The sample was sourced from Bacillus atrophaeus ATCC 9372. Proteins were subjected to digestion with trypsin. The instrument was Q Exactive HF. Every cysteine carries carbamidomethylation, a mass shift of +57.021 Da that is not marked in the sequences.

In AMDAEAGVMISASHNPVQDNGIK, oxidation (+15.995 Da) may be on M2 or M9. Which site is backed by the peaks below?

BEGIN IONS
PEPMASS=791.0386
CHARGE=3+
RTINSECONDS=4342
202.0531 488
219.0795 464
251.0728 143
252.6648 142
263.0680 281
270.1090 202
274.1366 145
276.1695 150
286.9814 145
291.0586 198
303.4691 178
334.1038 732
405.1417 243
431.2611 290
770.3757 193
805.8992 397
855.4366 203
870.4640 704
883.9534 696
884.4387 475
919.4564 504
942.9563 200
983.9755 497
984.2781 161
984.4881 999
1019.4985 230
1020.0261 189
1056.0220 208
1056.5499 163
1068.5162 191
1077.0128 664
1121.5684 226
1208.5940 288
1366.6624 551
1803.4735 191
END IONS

The position is M2, as in AM(ox)DAEAGVMISASHNPVQDNGIK. Compatible with b3 at 334.1038, y17²⁺ at 883.9534 and y21²⁺ at 1077.0128: M2. Not compatible: M9.

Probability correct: 0.99
Annotation: [(219.0795, "b2"), (263.0680, "int. M(ox)D"), (270.1090, "b3-CH4SO"), (334.1038, "b3"), (405.1417, "b4"), (431.2611, "y4"), (805.8992, "y15²⁺"), (855.4366, "y16²⁺"), (870.4640, "y8"), (883.9534, "y17²⁺"), (919.4564, "y18²⁺"), (983.9755, "y19²⁺"), (984.4881, "y9"), (1019.4985, "y20²⁺"), (1068.5162, "y21-NH3²⁺"), (1077.0128, "y21²⁺"), (1121.5684, "y10"), (1208.5940, "y11"), (1366.6624, "y13")]